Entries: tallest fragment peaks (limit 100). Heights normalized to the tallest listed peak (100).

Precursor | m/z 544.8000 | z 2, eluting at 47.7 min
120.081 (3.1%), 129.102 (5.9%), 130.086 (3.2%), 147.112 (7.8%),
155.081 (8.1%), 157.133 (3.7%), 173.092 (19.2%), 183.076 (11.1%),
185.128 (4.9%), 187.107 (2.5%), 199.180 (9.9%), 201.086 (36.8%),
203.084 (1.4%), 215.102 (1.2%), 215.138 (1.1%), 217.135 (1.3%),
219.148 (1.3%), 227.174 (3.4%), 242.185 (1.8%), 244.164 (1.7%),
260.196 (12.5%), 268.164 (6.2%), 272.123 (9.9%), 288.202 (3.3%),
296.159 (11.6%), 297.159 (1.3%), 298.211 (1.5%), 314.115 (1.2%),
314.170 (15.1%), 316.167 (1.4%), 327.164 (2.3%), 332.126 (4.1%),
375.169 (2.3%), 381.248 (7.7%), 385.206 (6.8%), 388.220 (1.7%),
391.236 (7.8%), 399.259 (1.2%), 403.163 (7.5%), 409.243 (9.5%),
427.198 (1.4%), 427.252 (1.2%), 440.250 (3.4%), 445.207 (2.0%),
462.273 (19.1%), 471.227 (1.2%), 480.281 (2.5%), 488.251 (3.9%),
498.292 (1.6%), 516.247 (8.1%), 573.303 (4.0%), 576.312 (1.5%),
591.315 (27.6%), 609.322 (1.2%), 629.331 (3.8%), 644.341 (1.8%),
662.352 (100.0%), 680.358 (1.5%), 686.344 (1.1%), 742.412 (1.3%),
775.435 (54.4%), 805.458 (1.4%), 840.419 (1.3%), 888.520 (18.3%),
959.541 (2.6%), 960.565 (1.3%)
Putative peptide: EALLAEAMLK
Confidence in the match: 0.90
Competing matches: none close
PTMs: none; Formula: C48H85N11O15S; Bonds covered: 9 of 9; Protein: Endophilin-A1 (SH3GL2, Q99962); Measured neutral mass: 1087.585 Da
Ions assigned: 129.102: y(1)-18 | 130.086: y(1)-17 | 147.112: y(1) | 157.133: internal AL-28 | 173.092: a(2) | 183.076: b(2)-18 | 185.128: internal AL | 199.180: internal LL-28 | 201.086: b(2) | 203.084: internal AM | 227.174: internal LL | 242.185: y(2)-18 | 260.196: y(2) | 272.123: internal AEA | 296.159: y(5)^2 | 298.211: internal ALL | 314.115: internal EAM-18 | 314.170: b(3) | 316.167: internal AML | 332.126: internal EAM | 385.206: internal LAEA | 388.220: y(7)^2 | 391.236: y(3) | 399.259: a(4) | 403.163: internal AEAM | 409.243: b(4)-18 | 427.252: b(4) | 445.207: internal EAML | 462.273: y(4) | 480.281: y(9)^2 | 498.292: b(5) | 573.303: y(5)-18 | 591.315: y(5) | 609.322: b(6)-18 | 644.341: y(6)-18 | 662.352: y(6) | 680.358: b(7)-18 | 775.435: y(7) | 888.520: y(8)

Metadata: Sample from Homo sapiens. Fragmented using HCD.